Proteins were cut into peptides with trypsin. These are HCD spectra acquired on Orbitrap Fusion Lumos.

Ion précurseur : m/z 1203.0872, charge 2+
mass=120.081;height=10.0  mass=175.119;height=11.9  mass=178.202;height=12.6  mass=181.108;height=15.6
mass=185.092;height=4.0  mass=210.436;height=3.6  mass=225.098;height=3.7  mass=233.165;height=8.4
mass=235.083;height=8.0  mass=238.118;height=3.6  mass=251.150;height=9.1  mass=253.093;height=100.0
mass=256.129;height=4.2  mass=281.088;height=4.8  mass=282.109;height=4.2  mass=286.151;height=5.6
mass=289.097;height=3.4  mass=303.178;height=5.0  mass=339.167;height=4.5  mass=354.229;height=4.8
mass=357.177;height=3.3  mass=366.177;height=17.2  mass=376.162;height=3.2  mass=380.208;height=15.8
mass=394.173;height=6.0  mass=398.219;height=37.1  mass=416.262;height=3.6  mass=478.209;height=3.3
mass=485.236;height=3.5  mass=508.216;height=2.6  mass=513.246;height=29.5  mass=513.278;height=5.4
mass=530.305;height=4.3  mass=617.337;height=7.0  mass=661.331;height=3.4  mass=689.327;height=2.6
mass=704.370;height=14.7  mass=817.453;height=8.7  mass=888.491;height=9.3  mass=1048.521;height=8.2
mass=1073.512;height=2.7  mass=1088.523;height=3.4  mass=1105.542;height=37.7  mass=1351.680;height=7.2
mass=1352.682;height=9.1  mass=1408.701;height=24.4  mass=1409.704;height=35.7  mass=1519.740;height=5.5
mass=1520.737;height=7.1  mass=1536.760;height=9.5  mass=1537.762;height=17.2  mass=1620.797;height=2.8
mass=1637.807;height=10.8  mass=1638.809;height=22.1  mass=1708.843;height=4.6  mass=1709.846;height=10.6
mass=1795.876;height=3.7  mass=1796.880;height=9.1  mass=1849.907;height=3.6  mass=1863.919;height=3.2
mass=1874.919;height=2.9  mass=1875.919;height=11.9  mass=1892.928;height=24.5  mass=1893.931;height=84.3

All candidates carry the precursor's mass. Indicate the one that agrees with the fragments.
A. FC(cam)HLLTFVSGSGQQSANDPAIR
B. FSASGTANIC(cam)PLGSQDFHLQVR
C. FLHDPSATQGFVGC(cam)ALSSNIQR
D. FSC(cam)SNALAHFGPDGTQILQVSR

Option: C; peptide: FLHDPSATQGFVGC(cam)ALSSNIQR.

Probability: 0.99
Annotated peaks: 253.09 int HD, 1105.54 y10, 398.22 b3, 1409.70 y13 13C, 513.25 b4, 1892.93 y18, 1408.70 y13, 366.18 int LHD, 1537.76 y14 13C, 380.21 b3-H2O, 704.37 y6, 1875.92 y18-NH3, 175.12 y1, 1637.81 y15, 120.08 immonium F, 1536.76 y14, 888.49 y8, 251.15 int LH, 1352.68 y12 13C, 817.45 y7, 233.17 a2, 1048.52 y9, 1351.68 y12, 1520.74 y14-NH3 13C, 617.34 y5, 286.15 y2-NH3, 1519.74 y14-NH3, 513.28 y4-NH3, 303.18 y2, 1708.84 y16, 530.31 y4, 256.13 int PSA, 185.09 int PS, 225.10 int HD-CO, 1795.88 y17, 238.12 int PSA-H2O, 416.26 y3, 485.24 int PSATQ, 289.10 int GC(cam)A, 1088.52 y10-NH3, 357.18 int PSAT, 1874.92 y18-H2O